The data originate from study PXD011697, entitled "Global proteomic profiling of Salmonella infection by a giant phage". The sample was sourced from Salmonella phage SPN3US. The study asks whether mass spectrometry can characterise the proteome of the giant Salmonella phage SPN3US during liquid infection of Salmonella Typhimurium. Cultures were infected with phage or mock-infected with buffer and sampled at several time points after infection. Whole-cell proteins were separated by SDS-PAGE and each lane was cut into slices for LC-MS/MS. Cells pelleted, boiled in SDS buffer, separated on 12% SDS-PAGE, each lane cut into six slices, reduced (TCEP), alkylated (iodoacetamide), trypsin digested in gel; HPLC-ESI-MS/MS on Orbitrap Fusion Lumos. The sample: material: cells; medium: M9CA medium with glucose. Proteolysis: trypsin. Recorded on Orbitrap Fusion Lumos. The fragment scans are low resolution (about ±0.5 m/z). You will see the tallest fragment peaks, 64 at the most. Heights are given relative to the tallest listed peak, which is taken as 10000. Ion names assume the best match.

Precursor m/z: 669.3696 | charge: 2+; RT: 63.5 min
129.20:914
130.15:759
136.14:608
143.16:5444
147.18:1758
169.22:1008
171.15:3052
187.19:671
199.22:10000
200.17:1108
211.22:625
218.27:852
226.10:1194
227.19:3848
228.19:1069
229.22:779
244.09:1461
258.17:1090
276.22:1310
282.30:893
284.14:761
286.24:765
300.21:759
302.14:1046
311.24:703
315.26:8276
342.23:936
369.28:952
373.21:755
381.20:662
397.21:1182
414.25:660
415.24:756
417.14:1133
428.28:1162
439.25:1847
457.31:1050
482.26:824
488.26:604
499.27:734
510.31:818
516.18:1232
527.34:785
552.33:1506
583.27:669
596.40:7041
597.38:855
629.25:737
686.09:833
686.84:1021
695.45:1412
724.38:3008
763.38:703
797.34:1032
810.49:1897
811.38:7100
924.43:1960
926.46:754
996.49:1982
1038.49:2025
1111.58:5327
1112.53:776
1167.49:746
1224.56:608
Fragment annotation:
mz,ion
147.18,y1
218.27,y2
315.26,y3
428.28,y4
499.27,y5
596.40,y6
695.45,y7
810.49,y8
996.49,y10
1111.58,y11
1224.56,y12
227.19,b2
342.23,b3
129.20,y1-H2O
482.26,y5-NH3
381.20,b4-H2O
510.31,b5-H2O
724.38,b7-H2O
199.22,a2
597.38,y6 13C
1112.53,y11 13C
Best candidate: ILDGEDVPALPAK
Probability correct: 0.99
Could also be: none found
Modifications: none
Precursor mass error: +0.6 ppm
Taxon: Salmonella phage
Neutral mass: 1336.725 Da